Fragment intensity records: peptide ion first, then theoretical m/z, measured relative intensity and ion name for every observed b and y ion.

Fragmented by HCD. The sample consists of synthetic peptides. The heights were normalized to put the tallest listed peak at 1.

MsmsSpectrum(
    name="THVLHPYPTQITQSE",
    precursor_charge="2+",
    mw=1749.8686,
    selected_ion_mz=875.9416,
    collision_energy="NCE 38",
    mz_values=[148.0604, 235.0925, 239.1139, 338.1823, 363.1510, 424.7243, 451.2664, 464.1987, 473.2507, 523.7745, 587.8038, 588.3253, 644.3458, 685.3780, 848.4413, 1046.5417, 1174.6003, 1287.6844, 1388.7321],
    intensity_values=[0.27, 0.23, 1.00, 0.95, 0.05, 0.23, 0.58, 0.03, 0.04, 0.12, 0.23, 0.94, 0.04, 0.10, 0.53, 0.11, 0.28, 0.05, 0.02],
    assignment=["y1", "y2", "b2", "b3", "y3", "b7++", "b4", "y4", "b8++", "b9++", "b10++", "b5", "b11++", "b6", "b7", "b9", "b10", "b11", "b12"]
)

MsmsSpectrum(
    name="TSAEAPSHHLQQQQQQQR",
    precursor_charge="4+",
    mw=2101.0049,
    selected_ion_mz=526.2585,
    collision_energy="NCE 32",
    mz_values=[175.1190, 189.0870, 260.1241, 280.1510, 303.1775, 344.1803, 387.1879, 389.1667, 408.2096, 429.8741, 431.2361, 459.7068, 460.2038, 472.2389, 472.5602, 515.2465, 516.2489, 536.2681, 548.2767, 559.2947, 571.9558, 580.2782, 638.6490, 644.3074, 661.3396, 667.6597, 687.3533, 708.3367, 729.8691, 772.3660, 773.3851, 815.4119, 821.9115, 836.3953, 857.4301, 900.4246, 918.4064, 921.9514, 943.4704, 957.4699, 1031.4905, 1071.5291, 1159.5491, 1184.6130, 1321.6720],
    intensity_values=[0.20, 0.45, 0.07, 0.02, 0.30, 0.02, 0.03, 0.08, 0.03, 0.06, 0.67, 0.03, 0.09, 0.03, 0.04, 0.04, 0.05, 0.06, 0.10, 1.00, 0.07, 0.21, 0.07, 0.25, 0.08, 0.03, 0.58, 0.17, 0.06, 0.10, 0.07, 0.17, 0.33, 0.01, 0.15, 0.05, 0.03, 0.03, 0.06, 0.04, 0.03, 0.04, 0.04, 0.02, 0.02],
    assignment=["y1", "b2", "b3", "y4++", "y2", "y5++", "b11+++", "b4", "y6++", "b12+++", "y3", "b9++", "b5", "y7++", "b13+++", "b14+++", "b10++", "y8++", "y13+++", "y4", "y14+++", "b11++", "y16+++", "b12++", "y10++", "y17+++", "y5", "b13++", "y11++", "b14++", "y12++", "y6", "y13++", "b15++", "y14++", "b16++", "b9", "y15++", "y7", "y16++", "b10", "y8", "b11", "y9", "y10"]
)

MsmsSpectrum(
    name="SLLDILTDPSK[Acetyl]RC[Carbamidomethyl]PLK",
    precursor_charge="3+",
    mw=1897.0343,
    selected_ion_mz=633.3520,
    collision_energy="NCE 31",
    mz_values=[147.1128, 201.1234, 314.2074, 357.2496, 429.2344, 514.2895, 542.3184, 571.8030, 622.3268, 673.3814, 678.8688, 735.4109, 792.9243, 849.4664, 930.5189, 1027.5717, 1142.5986, 1243.6464],
    intensity_values=[0.04, 0.52, 0.07, 0.03, 0.10, 1.00, 0.02, 0.08, 0.31, 0.02, 0.56, 0.44, 0.74, 0.83, 0.02, 0.39, 0.07, 0.10],
    assignment=["y1", "b2", "b3", "y3", "b4", "y8++", "b5", "y9++", "y10++", "y5", "y11++", "y12++", "y13++", "y14++", "y7", "y8", "y9", "y10"]
)

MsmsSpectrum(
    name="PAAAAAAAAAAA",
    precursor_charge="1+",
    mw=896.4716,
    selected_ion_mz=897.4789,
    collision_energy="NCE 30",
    mz_values=[169.0972, 240.1343, 311.1714, 382.2085, 453.2456, 524.2827, 595.3198, 666.3569, 737.3940],
    intensity_values=[0.11, 0.22, 0.57, 0.66, 0.80, 1.00, 0.86, 0.80, 0.34],
    assignment=["b2", "b3", "b4", "b5", "b6", "b7", "b8", "b9", "b10"]
)

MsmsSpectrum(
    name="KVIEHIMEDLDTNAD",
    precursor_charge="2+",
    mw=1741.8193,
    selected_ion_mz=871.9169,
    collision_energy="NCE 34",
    mz_values=[134.0448, 205.0819, 228.1707, 319.1248, 341.2547, 420.1725, 426.2440, 470.2973, 490.7653, 548.2788, 604.8208, 607.3562, 662.3343, 712.8582, 720.4403, 758.3352, 769.8796, 805.3981, 851.4808, 980.5234, 1095.5503, 1208.6344, 1323.6613, 1424.7090],
    intensity_values=[0.11, 0.32, 0.13, 0.18, 0.17, 0.09, 0.08, 0.14, 0.19, 1.00, 0.23, 0.68, 0.69, 0.18, 0.81, 0.03, 0.14, 0.12, 0.33, 0.25, 0.49, 0.26, 0.27, 0.07],
    assignment=["y1", "y2", "b2", "y3", "b3", "y4", "b7++", "b4", "b8++", "b9++", "b10++", "b5", "b11++", "b12++", "b6", "y13++", "b13++", "b14++", "b7", "b8", "b9", "b10", "b11", "b12"]
)

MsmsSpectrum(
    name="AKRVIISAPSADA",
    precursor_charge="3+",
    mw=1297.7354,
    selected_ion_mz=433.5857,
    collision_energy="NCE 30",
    mz_values=[205.0819, 276.1190, 341.2421, 356.2405, 384.7581, 420.2767, 455.3089, 468.8031, 512.3191, 547.8376, 568.3929, 605.3511, 681.4770, 768.5090, 839.5461, 1023.6309],
    intensity_values=[0.73, 0.03, 0.03, 0.03, 0.03, 0.59, 0.05, 0.30, 0.42, 0.14, 0.11, 0.18, 0.25, 0.16, 1.00, 0.01],
    assignment=["y2", "y3", "b6++", "b3", "b7++", "b8++", "b4", "b9++", "b10++", "b11++", "b5", "b12++", "b6", "b7", "b8", "b10"]
)

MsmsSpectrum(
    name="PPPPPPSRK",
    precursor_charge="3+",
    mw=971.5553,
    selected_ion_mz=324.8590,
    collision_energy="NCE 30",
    mz_values=[147.1128, 195.1128, 244.1530, 292.1656, 292.6794, 303.2139, 341.2057, 389.2183, 389.7321, 390.2459, 438.2585, 487.2987, 584.3515, 681.4042, 778.4570],
    intensity_values=[0.02, 0.32, 0.02, 0.35, 0.11, 0.02, 0.22, 0.40, 0.14, 0.18, 0.04, 1.00, 0.24, 0.15, 0.03],
    assignment=["y1", "b2", "y4++", "b3", "y5++", "y2", "y6++", "b4", "y7++", "y3", "y8++", "y4", "y5", "y6", "y7"]
)